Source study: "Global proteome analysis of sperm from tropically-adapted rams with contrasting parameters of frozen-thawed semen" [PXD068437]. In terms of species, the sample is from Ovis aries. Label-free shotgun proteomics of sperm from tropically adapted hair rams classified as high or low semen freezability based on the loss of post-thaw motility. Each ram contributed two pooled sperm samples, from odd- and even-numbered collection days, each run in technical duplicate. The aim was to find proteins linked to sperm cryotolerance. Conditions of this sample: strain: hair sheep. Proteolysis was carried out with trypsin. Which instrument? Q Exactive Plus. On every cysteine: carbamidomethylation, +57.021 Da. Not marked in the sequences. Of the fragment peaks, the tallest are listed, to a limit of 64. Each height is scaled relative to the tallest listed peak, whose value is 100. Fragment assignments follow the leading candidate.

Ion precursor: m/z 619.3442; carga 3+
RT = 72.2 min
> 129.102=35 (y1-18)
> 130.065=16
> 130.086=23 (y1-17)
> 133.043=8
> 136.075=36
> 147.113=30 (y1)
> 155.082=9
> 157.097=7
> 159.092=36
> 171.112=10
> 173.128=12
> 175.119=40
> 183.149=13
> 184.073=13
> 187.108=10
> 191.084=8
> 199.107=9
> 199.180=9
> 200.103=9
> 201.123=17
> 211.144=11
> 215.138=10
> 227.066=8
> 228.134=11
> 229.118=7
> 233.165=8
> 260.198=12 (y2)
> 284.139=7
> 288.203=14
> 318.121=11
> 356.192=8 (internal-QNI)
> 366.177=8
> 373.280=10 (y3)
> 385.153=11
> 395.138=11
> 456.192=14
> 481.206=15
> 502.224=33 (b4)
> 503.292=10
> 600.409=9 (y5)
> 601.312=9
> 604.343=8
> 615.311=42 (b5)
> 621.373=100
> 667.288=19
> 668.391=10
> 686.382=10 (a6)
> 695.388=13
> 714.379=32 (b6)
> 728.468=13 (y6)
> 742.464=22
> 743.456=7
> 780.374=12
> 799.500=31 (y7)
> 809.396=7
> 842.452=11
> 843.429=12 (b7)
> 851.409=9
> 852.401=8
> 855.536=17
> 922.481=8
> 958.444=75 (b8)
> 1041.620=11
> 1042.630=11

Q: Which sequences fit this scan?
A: SREEIVEDVAQNILIK (firm)

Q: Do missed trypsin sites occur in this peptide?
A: Cleavage did not occur after R2; the total is 1.

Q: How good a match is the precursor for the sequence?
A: Calculated m/z: 619.3423; error: +3.1 ppm.